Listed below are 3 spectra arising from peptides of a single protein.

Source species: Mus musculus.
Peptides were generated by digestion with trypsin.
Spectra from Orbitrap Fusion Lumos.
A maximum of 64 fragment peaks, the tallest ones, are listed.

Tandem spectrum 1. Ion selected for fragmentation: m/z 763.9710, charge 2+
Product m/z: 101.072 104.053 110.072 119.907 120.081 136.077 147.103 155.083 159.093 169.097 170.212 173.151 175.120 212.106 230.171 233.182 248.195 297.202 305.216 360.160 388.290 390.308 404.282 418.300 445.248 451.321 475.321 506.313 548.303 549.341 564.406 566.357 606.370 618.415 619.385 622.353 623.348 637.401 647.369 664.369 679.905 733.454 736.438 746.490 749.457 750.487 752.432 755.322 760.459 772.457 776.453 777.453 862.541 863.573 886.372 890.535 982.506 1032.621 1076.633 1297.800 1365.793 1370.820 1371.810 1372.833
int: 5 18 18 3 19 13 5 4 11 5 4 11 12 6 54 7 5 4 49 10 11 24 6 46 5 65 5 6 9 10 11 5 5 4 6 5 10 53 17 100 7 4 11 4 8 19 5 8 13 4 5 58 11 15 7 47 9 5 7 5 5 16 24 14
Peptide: (tmtpro)-LMDLLWK(tmtpro) (prob. 0.99)
Peak annotations: [(104.053, "immonium M"), (159.093, "immonium W"), (305.216, "intact tag"), (360.160, "internal MDL"), (390.308, "a1"), (418.300, "b1"), (451.321, "y1"), (549.341, "b2"), (637.401, "y2"), (664.369, "b3"), (733.454, "y3-NH3"), (749.457, "a4"), (750.487, "y3"), (777.453, "b4"), (862.541, "a5"), (863.573, "y4"), (890.535, "b5")]

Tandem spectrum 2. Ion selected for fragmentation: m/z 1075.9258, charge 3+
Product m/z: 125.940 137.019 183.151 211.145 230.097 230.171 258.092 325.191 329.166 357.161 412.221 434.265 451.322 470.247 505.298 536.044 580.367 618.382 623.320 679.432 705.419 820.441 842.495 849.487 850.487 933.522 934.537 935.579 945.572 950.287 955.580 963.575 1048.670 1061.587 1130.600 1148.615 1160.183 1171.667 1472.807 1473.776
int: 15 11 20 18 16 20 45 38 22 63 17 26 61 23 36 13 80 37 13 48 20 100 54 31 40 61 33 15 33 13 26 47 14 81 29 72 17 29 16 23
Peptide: (tmtpro)-EALSDLQSPLNPC(cam)VILSELYVEK(tmtpro) (prob. 0.99)
Peak annotations: [(183.151, "internal PL-CO"), (211.145, "internal PL"), (230.097, "internal PC(cam)-CO"), (258.092, "internal PC(cam)"), (325.191, "internal PLN"), (357.161, "internal PC(cam)V"), (412.221, "internal SPLN"), (434.265, "b1"), (451.322, "y1"), (470.247, "internal PC(cam)VI"), (505.298, "b2"), (580.367, "y2"), (618.382, "b3"), (679.432, "y3"), (705.419, "b4"), (820.441, "b5"), (842.495, "y4"), (933.522, "b6"), (955.580, "y5"), (1061.587, "b7"), (1130.600, "b8-H2O"), (1148.615, "b8"), (1171.667, "y7"), (1472.807, "b11")]

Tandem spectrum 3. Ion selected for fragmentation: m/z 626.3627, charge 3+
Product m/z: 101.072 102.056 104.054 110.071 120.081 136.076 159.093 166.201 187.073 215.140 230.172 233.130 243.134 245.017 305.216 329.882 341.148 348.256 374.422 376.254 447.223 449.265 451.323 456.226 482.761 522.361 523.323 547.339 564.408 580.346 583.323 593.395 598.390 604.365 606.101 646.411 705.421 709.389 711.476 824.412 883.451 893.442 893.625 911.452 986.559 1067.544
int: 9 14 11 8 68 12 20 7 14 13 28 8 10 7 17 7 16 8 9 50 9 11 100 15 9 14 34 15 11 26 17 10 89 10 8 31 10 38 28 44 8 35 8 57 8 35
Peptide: (tmtpro)-AFGEDSVGVIFK(tmtpro) (prob. 0.99)
Peak annotations: [(102.056, "immonium E"), (120.081, "immonium F"), (187.073, "internal GE"), (305.216, "intact tag"), (348.256, "a1"), (376.254, "b1"), (451.323, "y1"), (523.323, "b2"), (580.346, "b3"), (598.390, "y2"), (709.389, "b4"), (711.476, "y3"), (824.412, "b5"), (883.451, "a6"), (893.442, "b6-H2O"), (911.452, "b6"), (1067.544, "b8")]

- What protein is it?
  Phosphatidylinositol 4,5-bisphosphate 3-kinase catalytic subunit beta isoform (Pik3cb, Q8BTI9).

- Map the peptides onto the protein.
  EALSDLQSPLNPCVILSELYVEK (747-769), AFGEDSVGVIFK (788-799), LMDLLWK (816-822).

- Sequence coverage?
  That is 42 of 1064 residues, so 4%.